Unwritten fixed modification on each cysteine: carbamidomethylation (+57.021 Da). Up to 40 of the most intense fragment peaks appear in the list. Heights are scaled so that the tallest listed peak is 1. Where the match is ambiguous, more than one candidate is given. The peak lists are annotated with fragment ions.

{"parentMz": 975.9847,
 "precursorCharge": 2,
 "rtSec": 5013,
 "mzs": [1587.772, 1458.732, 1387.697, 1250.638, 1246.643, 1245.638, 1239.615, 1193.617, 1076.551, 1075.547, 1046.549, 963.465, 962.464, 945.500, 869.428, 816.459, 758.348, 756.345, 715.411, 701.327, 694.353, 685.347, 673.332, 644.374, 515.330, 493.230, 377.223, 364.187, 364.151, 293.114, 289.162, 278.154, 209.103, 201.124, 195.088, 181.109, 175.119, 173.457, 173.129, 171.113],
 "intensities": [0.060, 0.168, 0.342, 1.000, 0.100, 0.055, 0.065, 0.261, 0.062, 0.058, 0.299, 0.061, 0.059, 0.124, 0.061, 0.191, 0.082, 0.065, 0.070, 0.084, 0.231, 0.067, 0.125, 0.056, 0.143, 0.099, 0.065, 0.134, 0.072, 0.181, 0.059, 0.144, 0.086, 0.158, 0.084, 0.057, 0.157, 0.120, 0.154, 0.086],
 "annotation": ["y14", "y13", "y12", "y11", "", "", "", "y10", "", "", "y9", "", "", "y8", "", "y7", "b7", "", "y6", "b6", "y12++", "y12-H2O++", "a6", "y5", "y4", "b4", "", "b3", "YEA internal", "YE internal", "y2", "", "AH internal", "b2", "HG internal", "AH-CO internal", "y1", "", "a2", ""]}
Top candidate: SLYEAHGFTETAELINR - 0.99
Modified residues: none; Monoisotopic mass: 1949.9483 Da; Backbone bonds with an ion: 14 of 16; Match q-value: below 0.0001; From protein: DNA-directed RNA polymerase subunit beta' (rpoC, Q8RHI7); Location: 581-597; Species: Fusobacterium nucleatum; Measured neutral mass: 1949.955 Da; Residues whose order the peaks leave open: S1-L2

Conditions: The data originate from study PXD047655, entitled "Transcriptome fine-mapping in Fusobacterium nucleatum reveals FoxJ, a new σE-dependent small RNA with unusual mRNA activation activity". organism=Fusobacterium nucleatum subsp. nucleatum ATCC 23726. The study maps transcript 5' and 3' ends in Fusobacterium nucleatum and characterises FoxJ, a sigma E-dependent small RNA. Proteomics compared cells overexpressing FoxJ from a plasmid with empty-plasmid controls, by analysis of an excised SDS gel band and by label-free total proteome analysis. Sample conditions: strain: ATCC 23726; material: cells; genome: NZ_CP028109.1. Protease used: trypsin. Measured on Orbitrap Fusion (HCD).